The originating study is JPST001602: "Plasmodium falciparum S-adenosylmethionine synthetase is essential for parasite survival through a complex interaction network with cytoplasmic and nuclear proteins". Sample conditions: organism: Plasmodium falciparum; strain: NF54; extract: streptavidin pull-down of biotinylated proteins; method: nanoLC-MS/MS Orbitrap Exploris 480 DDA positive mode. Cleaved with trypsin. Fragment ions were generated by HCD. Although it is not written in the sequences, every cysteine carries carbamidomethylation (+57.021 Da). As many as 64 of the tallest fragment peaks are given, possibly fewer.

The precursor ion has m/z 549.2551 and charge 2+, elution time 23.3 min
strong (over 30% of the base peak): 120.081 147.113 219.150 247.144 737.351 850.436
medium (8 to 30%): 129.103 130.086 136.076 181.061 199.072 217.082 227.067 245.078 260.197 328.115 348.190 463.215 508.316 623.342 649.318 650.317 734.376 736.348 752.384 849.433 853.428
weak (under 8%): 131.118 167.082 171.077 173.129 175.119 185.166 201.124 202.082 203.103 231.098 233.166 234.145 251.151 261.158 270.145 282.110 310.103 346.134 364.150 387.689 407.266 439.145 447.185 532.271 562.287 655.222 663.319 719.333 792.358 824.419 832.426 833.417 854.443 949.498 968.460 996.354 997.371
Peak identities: 147.113 = y(1) +K; 260.197 = y(2) +L; 407.266 = y(3) +F; 508.316 = y(4) +T; 623.342 = y(5) +D; 752.384 = y(6) +E; 853.428 = y(7) +T; 968.460 = y(8) +D; 245.078 = b(2) +ED; 129.103 = y(1)-H2O; 130.086 = y(1)-NH3; 734.376 = y(6)-H2O; 227.067 = b(2)-H2O; 328.115 = b(3)-H2O; 217.082 = a(2); 364.150 = internal DTF; 120.081 = imm. F
Best hit: EDTEDTFLK (high)
PTMs: none; Molecular formula: C47H72N10O20; Calculated monoisotopic mass: 1096.4924 Da; Precursor mass error: +2.9 ppm; Matched intensity: 39%; Bonds covered: 8 of 8; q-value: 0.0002